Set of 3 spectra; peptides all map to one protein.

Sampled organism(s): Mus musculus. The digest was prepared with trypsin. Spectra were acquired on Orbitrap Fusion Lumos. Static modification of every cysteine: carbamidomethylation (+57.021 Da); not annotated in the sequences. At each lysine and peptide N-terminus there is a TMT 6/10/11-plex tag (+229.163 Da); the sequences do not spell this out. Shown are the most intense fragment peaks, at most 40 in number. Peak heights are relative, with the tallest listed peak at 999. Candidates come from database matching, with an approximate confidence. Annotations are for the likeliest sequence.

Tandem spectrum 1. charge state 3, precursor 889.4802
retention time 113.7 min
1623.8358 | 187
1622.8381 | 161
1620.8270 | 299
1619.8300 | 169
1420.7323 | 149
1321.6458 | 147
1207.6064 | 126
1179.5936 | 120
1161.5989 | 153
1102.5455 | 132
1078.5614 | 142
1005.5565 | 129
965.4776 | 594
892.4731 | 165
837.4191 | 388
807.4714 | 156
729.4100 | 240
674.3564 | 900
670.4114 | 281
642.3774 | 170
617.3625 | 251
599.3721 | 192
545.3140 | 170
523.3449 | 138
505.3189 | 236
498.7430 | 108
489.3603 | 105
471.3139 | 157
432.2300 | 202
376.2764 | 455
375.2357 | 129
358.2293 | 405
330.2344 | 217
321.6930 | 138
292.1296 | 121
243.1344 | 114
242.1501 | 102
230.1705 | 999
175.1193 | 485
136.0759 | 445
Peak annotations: 376.28 is y1 +K, 505.32 is y2 +E, 642.38 is y3 +H, 321.69 is y3++, 729.41 is y4 +S, 892.47 is y5 +Y, 1005.56 is y6 +L, 432.23 is b2 +SD, 545.31 is b3 +L, 674.36 is b4 +E, 837.42 is b5 +Y, 965.48 is b6 +Q, 1078.56 is b7 +L, 1207.61 is b8 +E, 1321.65 is b9 +N, 242.15 is int. QL, 243.13 is int. LE, 292.13 is int. YQ, 136.08 is Imm-Y, 230.17 is tag ion
Candidate: SDLEYQLENIQVLYSHEK (very strong)
Probable co-eluting peptide: QLQALTCDLESLR [z=2] - 175.12 is y1, 375.24 is y3, 471.31 is b2, 599.37 is b3, 617.36 is y5, 670.41 is b4

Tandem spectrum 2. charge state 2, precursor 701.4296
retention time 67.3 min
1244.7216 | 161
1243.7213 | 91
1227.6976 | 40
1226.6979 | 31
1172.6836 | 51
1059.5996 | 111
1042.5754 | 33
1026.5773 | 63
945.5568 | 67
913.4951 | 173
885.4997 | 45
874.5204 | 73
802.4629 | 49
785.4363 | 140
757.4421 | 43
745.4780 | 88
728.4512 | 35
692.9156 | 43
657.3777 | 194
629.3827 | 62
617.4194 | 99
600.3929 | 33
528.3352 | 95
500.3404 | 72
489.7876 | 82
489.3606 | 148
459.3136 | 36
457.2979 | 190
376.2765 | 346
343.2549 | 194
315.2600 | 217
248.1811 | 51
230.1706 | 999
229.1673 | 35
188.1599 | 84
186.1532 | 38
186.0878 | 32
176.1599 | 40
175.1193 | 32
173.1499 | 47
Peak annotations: 376.28 is y1 +K, 489.36 is y2 +L, 617.42 is y3 +Q, 745.48 is y4 +Q, 874.52 is y5 +E, 945.56 is y6 +A, 1059.60 is y7 +N, 343.25 is b1 +I, 457.30 is b2 +N, 528.34 is b3 +A, 657.38 is b4 +E, 785.44 is b5 +Q, 913.50 is b6 +Q, 1026.58 is b7 +L, 600.39 is y3-NH3, 728.45 is y4-NH3, 1042.58 is y7-NH3, 315.26 is a1, 500.34 is a3, 629.38 is a4, 757.44 is a5, 885.50 is a6, 692.92 is prec-NH3++, 186.09 is int. NA, 230.17 is tag ion
Candidate: INAEQQLK (very strong)

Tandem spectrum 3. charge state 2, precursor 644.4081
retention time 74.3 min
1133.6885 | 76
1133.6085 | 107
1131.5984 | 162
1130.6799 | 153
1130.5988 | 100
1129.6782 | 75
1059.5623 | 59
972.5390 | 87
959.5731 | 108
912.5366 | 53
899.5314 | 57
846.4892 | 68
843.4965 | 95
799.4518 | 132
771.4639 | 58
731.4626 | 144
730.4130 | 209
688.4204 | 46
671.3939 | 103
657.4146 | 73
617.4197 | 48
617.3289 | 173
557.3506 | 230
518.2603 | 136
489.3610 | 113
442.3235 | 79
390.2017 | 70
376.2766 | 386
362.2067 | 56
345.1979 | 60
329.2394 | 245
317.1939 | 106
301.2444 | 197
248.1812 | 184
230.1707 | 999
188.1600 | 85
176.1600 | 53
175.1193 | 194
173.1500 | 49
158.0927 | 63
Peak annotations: 376.28 is y1 +K, 489.36 is y2 +I, 617.42 is y3 +Q, 731.46 is y4 +N, 846.49 is y5 +D, 959.57 is y6 +L, 329.24 is b1 +V, 442.32 is b2 +L, 557.35 is b3 +D, 671.39 is b4 +N, 799.45 is b5 +Q, 912.54 is b6 +I, 301.24 is a1, 230.17 is tag ion
Candidate: VLDNQIK (very strong)

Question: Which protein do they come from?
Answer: Citron Rho-interacting kinase (Cit, P49025).